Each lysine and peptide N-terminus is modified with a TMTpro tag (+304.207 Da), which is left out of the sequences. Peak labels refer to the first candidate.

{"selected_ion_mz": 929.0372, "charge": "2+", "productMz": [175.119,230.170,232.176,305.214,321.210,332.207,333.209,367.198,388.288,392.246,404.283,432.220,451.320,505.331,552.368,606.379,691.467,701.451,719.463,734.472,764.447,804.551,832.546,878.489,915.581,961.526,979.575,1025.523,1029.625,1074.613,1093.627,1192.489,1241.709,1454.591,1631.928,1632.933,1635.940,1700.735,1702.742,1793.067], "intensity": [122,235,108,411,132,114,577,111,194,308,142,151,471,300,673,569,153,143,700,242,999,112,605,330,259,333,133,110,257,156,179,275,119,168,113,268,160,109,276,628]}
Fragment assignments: y4 (764.447) | b4 (719.463) | y2 (552.368) | b5 (832.546) | b3 (606.379) | y1 (451.320) | whole tag (305.214) | y6-CH4SO (961.526) | y5 (878.489) | b1 (392.246) | b2 (505.331) | b6-CH4SO (915.581) | b7-CH4SO (1029.625) | b7 (1093.627) | y7-CH4SO (1074.613) | a4 (691.467) | b4-H2O (701.451) | b6 (979.575) | b9-CH4SO (1241.709) | a5 (804.551) | y6 (1025.523)
Sequence: SLTLLM(+15.99)NPDTK (almost certain)
Modified residues: oxidation on M6
Backbone bonds with an ion: 9 of 10
Observed mass: 1856.060 Da

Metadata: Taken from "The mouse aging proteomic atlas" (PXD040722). The specimen is from Mus musculus. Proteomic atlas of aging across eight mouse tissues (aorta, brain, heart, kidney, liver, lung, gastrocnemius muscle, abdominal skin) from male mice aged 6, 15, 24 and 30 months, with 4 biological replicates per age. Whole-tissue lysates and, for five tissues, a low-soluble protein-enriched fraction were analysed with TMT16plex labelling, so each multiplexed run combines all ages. Conditions of this sample: strain: C57BL/6J; genotype: wild type; mixed in run: ages 6, 15, 24 and 30 months. The sample was digested using trypsin. The measurements were made on Orbitrap Fusion Lumos.